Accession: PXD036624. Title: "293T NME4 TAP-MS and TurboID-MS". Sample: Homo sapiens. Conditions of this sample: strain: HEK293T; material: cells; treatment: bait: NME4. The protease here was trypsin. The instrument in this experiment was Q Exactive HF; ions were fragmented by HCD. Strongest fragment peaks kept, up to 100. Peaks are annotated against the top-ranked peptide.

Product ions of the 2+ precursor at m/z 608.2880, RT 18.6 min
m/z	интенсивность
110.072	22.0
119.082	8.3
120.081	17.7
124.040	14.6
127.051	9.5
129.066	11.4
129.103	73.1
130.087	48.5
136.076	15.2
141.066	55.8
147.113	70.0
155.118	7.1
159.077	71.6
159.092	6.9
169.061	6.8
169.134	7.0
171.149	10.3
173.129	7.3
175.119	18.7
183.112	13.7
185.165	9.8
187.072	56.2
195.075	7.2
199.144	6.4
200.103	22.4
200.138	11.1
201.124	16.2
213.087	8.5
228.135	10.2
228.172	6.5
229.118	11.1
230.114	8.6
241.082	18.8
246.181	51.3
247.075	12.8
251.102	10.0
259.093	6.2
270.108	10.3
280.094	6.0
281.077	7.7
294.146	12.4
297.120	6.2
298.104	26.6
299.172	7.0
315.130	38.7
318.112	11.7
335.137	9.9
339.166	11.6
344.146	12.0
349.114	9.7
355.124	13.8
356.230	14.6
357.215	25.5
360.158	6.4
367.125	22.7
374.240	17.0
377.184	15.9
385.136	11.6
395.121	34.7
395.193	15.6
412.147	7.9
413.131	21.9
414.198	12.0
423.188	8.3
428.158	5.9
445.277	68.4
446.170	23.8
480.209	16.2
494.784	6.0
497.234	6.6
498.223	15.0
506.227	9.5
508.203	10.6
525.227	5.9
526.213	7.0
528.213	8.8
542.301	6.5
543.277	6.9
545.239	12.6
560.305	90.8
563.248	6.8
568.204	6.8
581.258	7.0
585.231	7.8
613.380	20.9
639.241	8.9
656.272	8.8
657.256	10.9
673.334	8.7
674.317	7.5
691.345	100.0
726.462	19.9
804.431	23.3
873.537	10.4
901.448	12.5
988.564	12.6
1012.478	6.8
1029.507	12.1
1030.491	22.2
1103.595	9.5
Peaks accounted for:
m/z 147.113: y1 +K
m/z 246.181: y2 +V
m/z 374.240: y3 +Q
m/z 445.277: y4 +A
m/z 560.305: y5 +D
m/z 691.345: y6 +M
m/z 804.431: y7 +L
m/z 1029.507: y9 +E(-h2o)N
m/z 187.072: b2 +GE
m/z 298.104: b3 +E(-h2o)
m/z 412.147: b4 +N
m/z 525.227: b5 +L
m/z 656.272: b6 +M
m/z 129.103: y1-H2O
m/z 130.087: y1-NH3
m/z 228.172: y2-H2O
m/z 356.230: y3-H2O
m/z 357.215: y3-NH3
m/z 543.277: y5-NH3
m/z 673.334: y6-H2O
m/z 674.317: y6-NH3
m/z 901.448: y8-NH3
m/z 1012.478: y9-NH3
m/z 169.061: b2-H2O
m/z 280.094: b3-H2O
m/z 395.121: b4-NH3
m/z 508.203: b5-NH3
m/z 639.241: b6-NH3
m/z 159.077: a2
m/z 270.108: a3
m/z 497.234: a5
m/z 200.103: internal AQ
m/z 200.138: internal NL-CO
m/z 213.087: internal EE(-h2o)-CO
m/z 228.135: internal NL
m/z 241.082: internal EE(-h2o)
m/z 247.075: internal MD
m/z 299.172: internal AQV
m/z 315.130: internal DAQ
m/z 318.112: internal MDA
m/z 339.166: internal E(-h2o)NL
m/z 355.124: internal EE(-h2o)N
m/z 360.158: internal LMD
m/z 414.198: internal DAQV
m/z 446.170: internal MDAQ
First choice: GEE(-h2o)NLMDAQVK
Conf.: 0.90
Cleavages seen: 9 of 10; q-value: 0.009; Residues whose order the peaks leave open: G1-E2